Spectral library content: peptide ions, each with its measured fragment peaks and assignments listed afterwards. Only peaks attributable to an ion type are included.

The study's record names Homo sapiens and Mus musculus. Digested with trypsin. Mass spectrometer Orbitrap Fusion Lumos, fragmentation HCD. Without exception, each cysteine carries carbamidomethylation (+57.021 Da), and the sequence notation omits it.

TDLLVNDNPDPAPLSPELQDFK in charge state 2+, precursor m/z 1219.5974
<peaks>
1341.711 [100.0] <y12>
1173.619 [96.7] <y10>
1553.791 [74.0] <y14>
876.450 [60.4] <y7>
330.167 [43.1] <b3>
963.481 [33.9] <y8>
443.251 [31.4] <b4>
1896.907 [24.6] <y17>
1667.833 [13.8] <y15>
1210.602 [13.6] <precursor-H2O++>
650.355 [12.9] <y5>
1456.734 [12.3] <y13>
542.322 [11.3] <b5>
409.211 [11.0] <y3>
1782.855 [11.0] <y16>
868.406 [9.9] <b8-NH3>
</peaks>
Confidence: high